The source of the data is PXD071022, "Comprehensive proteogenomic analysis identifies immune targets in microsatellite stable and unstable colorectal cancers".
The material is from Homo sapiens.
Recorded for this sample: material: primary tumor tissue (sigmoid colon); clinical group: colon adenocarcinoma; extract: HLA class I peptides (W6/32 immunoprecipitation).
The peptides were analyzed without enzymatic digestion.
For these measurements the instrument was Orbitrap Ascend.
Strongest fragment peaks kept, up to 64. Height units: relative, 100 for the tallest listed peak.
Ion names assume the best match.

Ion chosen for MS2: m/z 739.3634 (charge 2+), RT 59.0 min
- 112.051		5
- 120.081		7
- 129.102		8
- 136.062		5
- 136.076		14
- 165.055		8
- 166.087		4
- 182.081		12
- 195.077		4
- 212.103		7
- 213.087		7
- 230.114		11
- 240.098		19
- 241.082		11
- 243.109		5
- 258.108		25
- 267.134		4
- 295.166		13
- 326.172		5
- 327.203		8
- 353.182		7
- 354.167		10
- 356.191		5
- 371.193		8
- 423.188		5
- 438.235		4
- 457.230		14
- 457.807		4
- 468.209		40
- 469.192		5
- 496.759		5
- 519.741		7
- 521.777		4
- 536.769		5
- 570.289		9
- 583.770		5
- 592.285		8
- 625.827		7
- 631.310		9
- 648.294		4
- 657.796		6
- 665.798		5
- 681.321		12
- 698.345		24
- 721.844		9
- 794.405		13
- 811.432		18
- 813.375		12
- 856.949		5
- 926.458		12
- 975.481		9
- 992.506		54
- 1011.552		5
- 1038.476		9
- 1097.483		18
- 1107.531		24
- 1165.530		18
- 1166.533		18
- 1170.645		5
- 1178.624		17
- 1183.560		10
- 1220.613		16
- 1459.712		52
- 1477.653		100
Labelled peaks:
  992.506 y8
  468.209 b4-H2O
  258.108 b2
  698.345 internal-PTKENQ
  1107.531 y9
  240.098 b2-H2O
  1166.533 b10-NH3
  1220.613 y10
  136.076 imm(Y)
  794.405 y6
  295.166 y2
  182.081 y1
  241.082 b2-NH3
  230.114 a2
  1183.560 b10
  354.167 b3-NH3
  1038.476 b9-NH3
  570.289 internal-PTKEN
  975.481 y8-NH3
  371.193 b3
  592.285 b10(2+)
  327.203 internal-PTK
  353.182 b3-H2O
  213.087 internal-DP
  519.741 b9-NH3(2+)
  583.770 b10-NH3(2+)
  356.191 internal-NQL
  326.172 internal-IDP
  496.759 y8(2+)
  469.192 b4-NH3
  243.109 internal-NQ
  648.294 y5-H2O
Top hit: QEIDPTKENQLY - confident, 99%
Molecular formula: C64H100N16O24 | Monoisotopic mass: 1476.7096 Da | Intensity explained: 51% | Backbone bonds with an ion: 6 of 11 | Observed mass: 1476.712 Da